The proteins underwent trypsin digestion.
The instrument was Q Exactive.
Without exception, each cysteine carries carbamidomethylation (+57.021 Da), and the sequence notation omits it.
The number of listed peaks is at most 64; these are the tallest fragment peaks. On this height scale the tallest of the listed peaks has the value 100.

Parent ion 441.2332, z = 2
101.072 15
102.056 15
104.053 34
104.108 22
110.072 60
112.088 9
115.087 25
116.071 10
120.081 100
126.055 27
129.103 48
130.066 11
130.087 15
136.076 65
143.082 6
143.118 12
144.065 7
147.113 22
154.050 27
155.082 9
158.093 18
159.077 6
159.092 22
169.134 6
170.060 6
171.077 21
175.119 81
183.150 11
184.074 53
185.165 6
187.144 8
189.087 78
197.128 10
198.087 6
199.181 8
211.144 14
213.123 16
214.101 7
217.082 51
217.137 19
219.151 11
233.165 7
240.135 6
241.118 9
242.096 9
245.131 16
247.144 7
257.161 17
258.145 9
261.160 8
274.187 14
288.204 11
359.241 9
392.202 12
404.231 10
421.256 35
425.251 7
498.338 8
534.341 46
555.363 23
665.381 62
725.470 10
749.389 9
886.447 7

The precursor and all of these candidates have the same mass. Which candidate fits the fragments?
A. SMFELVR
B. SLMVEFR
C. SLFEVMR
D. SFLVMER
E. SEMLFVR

SEMLFVR, labeled E. Tally of matched b and y ions: 2 for A, 1 for B, 1 for C, 1 for D and 6 for E.

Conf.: very high, 99%
Identified fragments: immonium E (102.06), immonium M (104.05), immonium R-NH3 (112.09), immonium F (120.08), y1-NH3 (158.09), y1 (175.12), a2 (189.09), b2 (217.08), int(ML-CO) (217.14), int(FV-CO) (219.15), int(LF-CO) (233.17), int(ML) (245.13), int(FV) (247.14), y2-NH3 (257.16), int(LF) (261.16), y2 (274.19), int(MLF) (392.20), y3-NH3 (404.23), y3 (421.26), y4 (534.34), y5 (665.38)